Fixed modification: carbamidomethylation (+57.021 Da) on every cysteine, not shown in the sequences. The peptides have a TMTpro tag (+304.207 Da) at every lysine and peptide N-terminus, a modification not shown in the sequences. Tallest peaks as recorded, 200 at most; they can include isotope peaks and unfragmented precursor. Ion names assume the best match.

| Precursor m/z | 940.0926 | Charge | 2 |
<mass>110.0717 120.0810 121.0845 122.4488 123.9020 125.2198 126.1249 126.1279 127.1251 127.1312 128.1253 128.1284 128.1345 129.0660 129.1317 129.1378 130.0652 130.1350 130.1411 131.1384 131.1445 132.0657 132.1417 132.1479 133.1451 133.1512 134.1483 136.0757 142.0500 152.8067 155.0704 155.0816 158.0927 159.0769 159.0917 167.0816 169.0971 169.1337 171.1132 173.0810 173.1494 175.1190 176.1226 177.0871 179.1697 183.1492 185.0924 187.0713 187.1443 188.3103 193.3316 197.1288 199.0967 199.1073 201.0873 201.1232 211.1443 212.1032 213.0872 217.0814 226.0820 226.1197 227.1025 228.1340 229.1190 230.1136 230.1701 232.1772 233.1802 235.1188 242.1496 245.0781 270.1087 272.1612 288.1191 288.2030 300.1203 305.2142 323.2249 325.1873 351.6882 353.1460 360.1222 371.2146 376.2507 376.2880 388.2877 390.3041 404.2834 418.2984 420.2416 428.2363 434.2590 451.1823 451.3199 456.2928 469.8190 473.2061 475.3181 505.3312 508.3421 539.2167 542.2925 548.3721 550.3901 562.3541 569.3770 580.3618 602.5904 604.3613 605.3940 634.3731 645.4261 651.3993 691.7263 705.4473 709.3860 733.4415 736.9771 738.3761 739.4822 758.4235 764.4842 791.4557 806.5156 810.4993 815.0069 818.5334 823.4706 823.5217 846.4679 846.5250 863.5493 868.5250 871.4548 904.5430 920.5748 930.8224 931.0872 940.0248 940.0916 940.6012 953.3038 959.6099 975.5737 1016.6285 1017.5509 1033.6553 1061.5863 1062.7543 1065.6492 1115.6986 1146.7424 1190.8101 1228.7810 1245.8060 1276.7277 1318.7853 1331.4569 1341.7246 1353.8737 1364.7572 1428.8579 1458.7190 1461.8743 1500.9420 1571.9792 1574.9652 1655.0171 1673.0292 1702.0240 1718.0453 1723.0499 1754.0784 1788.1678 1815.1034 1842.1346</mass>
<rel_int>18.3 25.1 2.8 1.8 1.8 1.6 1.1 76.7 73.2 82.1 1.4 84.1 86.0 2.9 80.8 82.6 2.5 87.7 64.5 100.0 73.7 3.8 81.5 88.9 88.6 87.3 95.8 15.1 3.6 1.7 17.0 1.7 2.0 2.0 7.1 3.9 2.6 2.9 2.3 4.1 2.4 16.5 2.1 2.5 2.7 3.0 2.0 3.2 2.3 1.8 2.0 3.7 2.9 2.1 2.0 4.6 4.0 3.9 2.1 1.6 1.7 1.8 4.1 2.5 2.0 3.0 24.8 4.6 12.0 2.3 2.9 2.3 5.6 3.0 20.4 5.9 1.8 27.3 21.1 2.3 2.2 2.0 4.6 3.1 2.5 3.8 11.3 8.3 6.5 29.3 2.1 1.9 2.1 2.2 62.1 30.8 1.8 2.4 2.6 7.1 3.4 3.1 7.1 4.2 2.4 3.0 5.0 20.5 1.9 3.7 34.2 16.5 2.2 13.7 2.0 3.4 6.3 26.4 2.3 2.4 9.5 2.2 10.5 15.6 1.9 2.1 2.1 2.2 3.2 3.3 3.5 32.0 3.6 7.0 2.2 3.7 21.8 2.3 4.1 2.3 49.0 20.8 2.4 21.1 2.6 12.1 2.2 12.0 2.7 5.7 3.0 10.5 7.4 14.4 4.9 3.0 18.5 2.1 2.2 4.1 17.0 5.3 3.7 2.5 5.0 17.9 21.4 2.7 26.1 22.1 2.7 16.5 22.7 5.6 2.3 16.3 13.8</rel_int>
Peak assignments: y1 at 451.3199, y2 at 580.3618, y3 at 651.3993, y4 at 764.4842, y5 at 863.5493, y6 at 920.5748, y7 at 1033.6553, y8 at 1146.7424, y9 at 1245.8060, y11 at 1461.8743, b1 at 418.2984, b2 at 505.3312, b3 at 634.3731, b4 at 733.4415, b5 at 846.5250, b6 at 959.6099, b7 at 1016.6285, b8 at 1115.6986, b9 at 1228.7810, b11 at 1428.8579, y2-H2O at 562.3541, a1 at 390.3041, a4 at 705.4473, a5 at 818.5334, prec-H2O^2 at 931.0872, prec^2 at 940.0916, whole tag at 305.2142, tag reporter at 126.1249, tag reporter at 126.1279, tag reporter at 127.1251, tag reporter at 127.1312, tag reporter at 128.1253, tag reporter at 128.1284, tag reporter at 128.1345, tag reporter at 129.1317, tag reporter at 129.1378, tag reporter at 130.1350, tag reporter at 130.1411, tag reporter at 131.1384, tag reporter at 131.1445, tag reporter at 132.1417, tag reporter at 132.1479, tag reporter at 133.1451, tag reporter at 133.1512, tag reporter at 134.1483, prec^2 13C at 940.6012
Ranked matches:
- ISEVIIGVIAEK (prob. 0.99)
Modifications: only the fixed ones
Formula: C74[13C]14H153N15[15N]4O24
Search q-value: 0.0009
Source protein: Myoglobin (MB, A0A9F2N9H4)
Position in protein: 108-119
Species: Python bivittatus
Termini: one end was not made by the enzyme
Residues the ladder does not order: none

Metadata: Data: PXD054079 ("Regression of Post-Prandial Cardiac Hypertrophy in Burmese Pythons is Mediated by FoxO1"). In terms of species, the sample is from Python bivittatus. Conditions of this sample: material: heart ventricle tissue; mixed: pooled feeding timepoints (TMT multiplex). The protease used was trypsin. The measurements were made on Q Exactive HF-X. Fragment peaks have been charge-reduced to 1+ wherever their charge could be determined.